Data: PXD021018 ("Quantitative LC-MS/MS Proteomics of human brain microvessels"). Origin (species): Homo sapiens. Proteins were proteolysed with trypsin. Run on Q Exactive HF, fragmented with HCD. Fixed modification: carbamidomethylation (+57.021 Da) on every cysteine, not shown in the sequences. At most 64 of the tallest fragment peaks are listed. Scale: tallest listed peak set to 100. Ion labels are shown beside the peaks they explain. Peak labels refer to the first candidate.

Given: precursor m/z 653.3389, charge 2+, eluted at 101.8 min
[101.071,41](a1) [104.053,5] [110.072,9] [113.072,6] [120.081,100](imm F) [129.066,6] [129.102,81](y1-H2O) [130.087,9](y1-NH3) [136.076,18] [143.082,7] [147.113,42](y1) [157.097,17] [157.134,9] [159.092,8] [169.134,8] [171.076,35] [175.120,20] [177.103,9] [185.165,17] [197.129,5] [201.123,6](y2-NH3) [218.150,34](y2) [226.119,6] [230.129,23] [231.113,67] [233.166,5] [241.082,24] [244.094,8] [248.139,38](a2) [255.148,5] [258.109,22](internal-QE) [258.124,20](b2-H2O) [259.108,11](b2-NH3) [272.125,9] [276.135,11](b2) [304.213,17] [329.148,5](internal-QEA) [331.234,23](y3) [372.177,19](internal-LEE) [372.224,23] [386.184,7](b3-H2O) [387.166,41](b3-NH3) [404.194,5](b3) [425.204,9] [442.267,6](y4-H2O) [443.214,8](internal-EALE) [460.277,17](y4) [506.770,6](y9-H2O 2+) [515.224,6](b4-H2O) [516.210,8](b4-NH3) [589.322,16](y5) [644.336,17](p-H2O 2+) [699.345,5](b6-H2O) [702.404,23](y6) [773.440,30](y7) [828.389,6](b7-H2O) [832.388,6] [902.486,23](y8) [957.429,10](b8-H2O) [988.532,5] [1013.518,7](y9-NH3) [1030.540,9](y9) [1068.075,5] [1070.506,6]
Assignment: QFQEALEELAK, probability 0.99
Elemental formula: C58H92N14O20
Bonds covered: 9 of 10
Species: Homo sapiens